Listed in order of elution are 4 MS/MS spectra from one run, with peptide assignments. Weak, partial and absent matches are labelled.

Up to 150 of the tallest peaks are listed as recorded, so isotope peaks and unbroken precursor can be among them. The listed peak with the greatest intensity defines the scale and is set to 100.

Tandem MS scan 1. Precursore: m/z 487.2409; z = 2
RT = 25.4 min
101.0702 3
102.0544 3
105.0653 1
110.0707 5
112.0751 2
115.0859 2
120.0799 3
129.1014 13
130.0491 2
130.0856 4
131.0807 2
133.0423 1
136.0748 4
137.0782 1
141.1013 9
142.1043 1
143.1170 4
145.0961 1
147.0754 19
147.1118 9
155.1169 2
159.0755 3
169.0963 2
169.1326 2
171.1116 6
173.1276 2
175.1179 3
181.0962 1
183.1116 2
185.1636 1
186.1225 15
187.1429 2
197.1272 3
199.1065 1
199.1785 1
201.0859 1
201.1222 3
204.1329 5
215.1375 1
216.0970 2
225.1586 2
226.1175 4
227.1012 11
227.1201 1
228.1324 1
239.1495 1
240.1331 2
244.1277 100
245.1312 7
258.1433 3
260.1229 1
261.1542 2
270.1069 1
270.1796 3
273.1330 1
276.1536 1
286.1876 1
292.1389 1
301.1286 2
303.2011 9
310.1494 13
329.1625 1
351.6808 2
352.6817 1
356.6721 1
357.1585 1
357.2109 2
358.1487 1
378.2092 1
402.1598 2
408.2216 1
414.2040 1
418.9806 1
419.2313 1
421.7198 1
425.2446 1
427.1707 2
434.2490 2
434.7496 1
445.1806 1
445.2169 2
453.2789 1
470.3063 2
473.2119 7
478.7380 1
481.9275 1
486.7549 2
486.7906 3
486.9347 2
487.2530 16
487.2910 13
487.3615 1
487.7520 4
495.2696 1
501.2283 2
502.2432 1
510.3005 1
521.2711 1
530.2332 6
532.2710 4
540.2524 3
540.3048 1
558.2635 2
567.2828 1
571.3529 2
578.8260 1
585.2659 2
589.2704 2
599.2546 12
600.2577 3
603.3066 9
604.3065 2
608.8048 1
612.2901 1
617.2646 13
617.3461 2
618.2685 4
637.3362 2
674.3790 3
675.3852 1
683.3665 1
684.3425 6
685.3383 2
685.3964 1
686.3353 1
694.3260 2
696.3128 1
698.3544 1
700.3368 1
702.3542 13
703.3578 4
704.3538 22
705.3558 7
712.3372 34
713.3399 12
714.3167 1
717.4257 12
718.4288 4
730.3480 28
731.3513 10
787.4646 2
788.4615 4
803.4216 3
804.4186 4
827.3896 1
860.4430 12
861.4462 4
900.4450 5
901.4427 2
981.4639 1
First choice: TAHYGSLPQ (prob. 0.99)
Labelled peaks: 101.0702 -> Q immonium, 110.0707 -> H immonium, 130.0491 -> y1-NH3, 136.0748 -> Y immonium, 137.0782 -> Y immonium isotope, 145.0961 -> a2, 147.0754 -> y1, 173.1276 -> SL-CO internal, 183.1116 -> SL-H2O internal, 201.1222 -> SL internal, 226.1175 -> y2-H2O, 227.1012 -> y2-NH3, 227.1201 -> y2-H2O isotope, 240.1331 -> GSL-H2O internal, 244.1277 -> y2, 245.1312 -> y2 isotope, 258.1433 -> GSL internal, 273.1330 -> HY-CO internal, 292.1389 -> b3-H2O, 301.1286 -> HY internal, 310.1494 -> b3, 356.6721 -> b7-H2O^2, 357.2109 -> y3, 358.1487 -> HYG internal, 414.2040 -> b8^2, 445.1806 -> HYGS internal, 445.2169 -> a4, 473.2119 -> b4, 530.2332 -> b5, 589.2704 -> a6, 599.2546 -> b6-H2O, 600.2577 -> b6-H2O isotope, 617.2646 -> b6, 618.2685 -> b6 isotope, 702.3542 -> a7, 703.3578 -> a7 isotope, 712.3372 -> b7-H2O, 713.3399 -> b7-H2O isotope, 730.3480 -> b7, 731.3513 -> b7 isotope

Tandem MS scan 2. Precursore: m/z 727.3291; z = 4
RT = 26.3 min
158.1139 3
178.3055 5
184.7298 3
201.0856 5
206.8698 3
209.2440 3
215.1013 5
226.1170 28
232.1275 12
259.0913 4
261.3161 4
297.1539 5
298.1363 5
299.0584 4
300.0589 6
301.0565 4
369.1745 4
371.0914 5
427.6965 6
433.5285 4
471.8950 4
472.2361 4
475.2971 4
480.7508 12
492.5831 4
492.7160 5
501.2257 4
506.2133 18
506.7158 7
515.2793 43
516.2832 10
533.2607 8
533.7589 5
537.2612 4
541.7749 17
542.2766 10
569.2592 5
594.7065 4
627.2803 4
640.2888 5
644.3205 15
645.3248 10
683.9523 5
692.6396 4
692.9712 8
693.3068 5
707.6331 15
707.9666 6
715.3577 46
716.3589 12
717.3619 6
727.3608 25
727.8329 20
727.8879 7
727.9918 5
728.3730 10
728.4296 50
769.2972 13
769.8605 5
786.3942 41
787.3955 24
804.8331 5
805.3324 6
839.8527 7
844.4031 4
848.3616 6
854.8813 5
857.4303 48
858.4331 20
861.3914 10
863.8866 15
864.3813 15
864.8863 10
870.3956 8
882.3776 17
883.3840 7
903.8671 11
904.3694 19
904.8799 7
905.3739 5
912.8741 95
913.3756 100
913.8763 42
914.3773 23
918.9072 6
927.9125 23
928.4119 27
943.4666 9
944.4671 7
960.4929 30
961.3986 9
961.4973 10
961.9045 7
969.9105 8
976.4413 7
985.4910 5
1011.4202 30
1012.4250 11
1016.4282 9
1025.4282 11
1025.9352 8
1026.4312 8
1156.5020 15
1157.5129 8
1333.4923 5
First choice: KAEGAATEEEGT(ph)PKESEPQAAAEPAEAK (prob. 0.45); KAEGAAT(ph)EEEGTPKESEPQAAAEPAEAK (prob. 0.40); something else (prob. 0.15)
Labelled peaks for the leading candidate: 201.0856 -> AE internal, 226.1170 -> PQ internal, 259.0913 -> EE internal, 297.1539 -> PQA internal, 298.1363 -> AEP internal, 369.1745 -> b4-NH3, 515.2793 -> y5, 516.2832 -> y5 isotope, 533.2607 -> y11-NH3^2, 533.7589 -> y11-NH3^2 isotope, 541.7749 -> y11^2, 542.2766 -> y11^2 isotope, 627.2803 -> b13-H3PO4^2, 644.3205 -> y6, 645.3248 -> y6 isotope, 683.9523 -> b19^3, 707.6331 -> b20^3, 707.9666 -> b20^3 isotope, 715.3577 -> y7, 716.3589 -> y7 isotope, 717.3619 -> y7 2nd isotope, 769.8605 -> y15-NH3^2, 786.3942 -> y8, 787.3955 -> y8 isotope, 804.8331 -> b15^2, 805.3324 -> b15^2 isotope, 857.4303 -> y9, 858.4331 -> y9 isotope, 863.8866 -> b17-H3PO4^2, 864.3813 -> b17-H3PO4^2 isotope, 864.8863 -> b17-H3PO4^2 2nd isotope, 903.8671 -> b17-H2O^2, 904.3694 -> b17-NH3^2, 912.8741 -> b17^2, 913.3756 -> b17^2 isotope, 913.8763 -> b17^2 2nd isotope, 914.3773 -> b17^2 3rd isotope, 961.3986 -> b18^2, 961.9045 -> b18^2 isotope, 976.4413 -> b19-H3PO4^2, 985.4910 -> y10, 1016.4282 -> b19-H2O^2, 1025.4282 -> b19^2, 1025.9352 -> b19^2 isotope, 1026.4312 -> b19^2 2nd isotope, 1156.5020 -> b12-H3PO4, 1157.5129 -> b12-H3PO4 isotope

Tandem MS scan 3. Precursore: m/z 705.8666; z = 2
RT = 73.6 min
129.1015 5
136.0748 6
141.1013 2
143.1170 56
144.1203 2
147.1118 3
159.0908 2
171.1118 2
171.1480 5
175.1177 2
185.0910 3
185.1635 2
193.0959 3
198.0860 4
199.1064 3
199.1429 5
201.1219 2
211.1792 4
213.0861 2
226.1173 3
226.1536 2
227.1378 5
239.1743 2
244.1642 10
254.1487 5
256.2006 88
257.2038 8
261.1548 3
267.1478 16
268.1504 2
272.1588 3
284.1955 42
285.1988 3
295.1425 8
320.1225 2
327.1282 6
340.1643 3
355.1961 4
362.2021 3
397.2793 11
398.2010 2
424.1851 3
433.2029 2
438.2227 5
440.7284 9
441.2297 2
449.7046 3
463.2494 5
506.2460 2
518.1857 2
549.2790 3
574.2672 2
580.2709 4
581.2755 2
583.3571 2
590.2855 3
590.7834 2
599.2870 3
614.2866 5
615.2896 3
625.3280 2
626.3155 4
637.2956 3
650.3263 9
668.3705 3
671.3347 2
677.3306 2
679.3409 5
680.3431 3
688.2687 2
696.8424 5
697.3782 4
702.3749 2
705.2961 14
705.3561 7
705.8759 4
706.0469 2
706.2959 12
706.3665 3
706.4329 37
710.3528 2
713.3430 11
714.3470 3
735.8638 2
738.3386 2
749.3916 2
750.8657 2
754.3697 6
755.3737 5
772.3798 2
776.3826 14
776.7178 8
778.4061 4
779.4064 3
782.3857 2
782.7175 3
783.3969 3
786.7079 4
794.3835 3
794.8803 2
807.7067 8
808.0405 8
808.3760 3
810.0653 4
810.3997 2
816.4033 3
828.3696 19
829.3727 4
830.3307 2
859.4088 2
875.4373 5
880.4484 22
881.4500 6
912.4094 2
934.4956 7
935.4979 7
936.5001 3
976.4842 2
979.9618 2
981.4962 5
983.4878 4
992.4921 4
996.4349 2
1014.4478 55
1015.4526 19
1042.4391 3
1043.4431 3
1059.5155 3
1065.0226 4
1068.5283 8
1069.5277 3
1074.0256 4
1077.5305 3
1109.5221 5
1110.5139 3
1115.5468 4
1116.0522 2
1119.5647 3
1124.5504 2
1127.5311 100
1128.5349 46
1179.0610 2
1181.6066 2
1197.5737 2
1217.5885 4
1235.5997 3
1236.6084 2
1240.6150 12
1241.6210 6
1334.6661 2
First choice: (cam)-LIIWDSYTTNK (prob. 0.80); something else (prob. 0.20)
Labelled peaks: 129.1015 -> y1-H2O, 136.0748 -> Y immonium, 143.1170 -> a1, 144.1203 -> a1 isotope, 147.1118 -> y1, 159.0908 -> W immonium, 171.1118 -> b1, 256.2006 -> a2, 257.2038 -> a2 isotope, 261.1548 -> y2, 284.1955 -> b2, 285.1988 -> b2 isotope, 362.2021 -> y3, 397.2793 -> b3, 463.2494 -> y4, 583.3571 -> b4, 626.3155 -> y5, 713.3430 -> y6, 714.3470 -> y6 isotope, 828.3696 -> y7, 829.3727 -> y7 isotope, 996.4349 -> y8-H2O, 1014.4478 -> y8, 1015.4526 -> y8 isotope, 1109.5221 -> y9-H2O, 1127.5311 -> y9, 1128.5349 -> y9 isotope, 1240.6150 -> y10, 1241.6210 -> y10 isotope

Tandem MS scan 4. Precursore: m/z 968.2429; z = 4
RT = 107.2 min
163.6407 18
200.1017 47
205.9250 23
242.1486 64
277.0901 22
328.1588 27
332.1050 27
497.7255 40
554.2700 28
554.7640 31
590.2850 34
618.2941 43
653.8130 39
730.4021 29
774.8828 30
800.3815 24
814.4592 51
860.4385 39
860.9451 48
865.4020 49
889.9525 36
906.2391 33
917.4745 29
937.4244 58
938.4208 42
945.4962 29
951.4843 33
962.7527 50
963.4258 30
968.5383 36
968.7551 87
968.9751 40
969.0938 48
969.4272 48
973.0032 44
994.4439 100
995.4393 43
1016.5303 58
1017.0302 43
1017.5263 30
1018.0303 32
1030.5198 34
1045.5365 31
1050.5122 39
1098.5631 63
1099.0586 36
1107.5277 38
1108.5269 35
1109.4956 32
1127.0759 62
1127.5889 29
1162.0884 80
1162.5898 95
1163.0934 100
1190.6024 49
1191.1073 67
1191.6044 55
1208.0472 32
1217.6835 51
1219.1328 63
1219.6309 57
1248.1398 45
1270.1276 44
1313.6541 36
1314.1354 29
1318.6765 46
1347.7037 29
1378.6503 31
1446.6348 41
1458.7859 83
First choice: (cam)-VHEEEIAELQAQIQYAQISVEM(ox)DVTKPDLSAALK (prob. 0.15); VH(cam)EEEIAELQAQIQYAQISVEM(ox)DVTKPDLSAALK (prob. 0.10); something else (prob. 0.75)
Labelled peaks for the leading candidate: 328.1588 -> QAQ internal, 497.7255 -> b8^2, 554.2700 -> b9^2, 618.2941 -> b10^2, 653.8130 -> b11^2, 814.4592 -> y8, 860.4385 -> y16^2, 860.9451 -> y16^2 isotope, 865.4020 -> b7, 994.4439 -> b8, 995.4393 -> b8 isotope, 1016.5303 -> y19^2, 1017.0302 -> y19^2 isotope, 1017.5263 -> y19^2 2nd isotope, 1018.0303 -> y19^2 3rd isotope, 1107.5277 -> b9, 1108.5269 -> b9 isotope, 1162.0884 -> y21^2, 1162.5898 -> y21^2 isotope, 1163.0934 -> y21^2 2nd isotope

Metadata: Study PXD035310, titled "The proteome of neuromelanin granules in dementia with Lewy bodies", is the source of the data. The biological source of the sample is Homo sapiens. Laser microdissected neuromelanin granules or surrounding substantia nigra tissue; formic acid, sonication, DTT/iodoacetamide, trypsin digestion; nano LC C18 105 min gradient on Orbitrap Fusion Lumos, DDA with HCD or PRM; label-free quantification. Digest: trypsin. MS instrument: Orbitrap Fusion Lumos | fragmentation: HCD.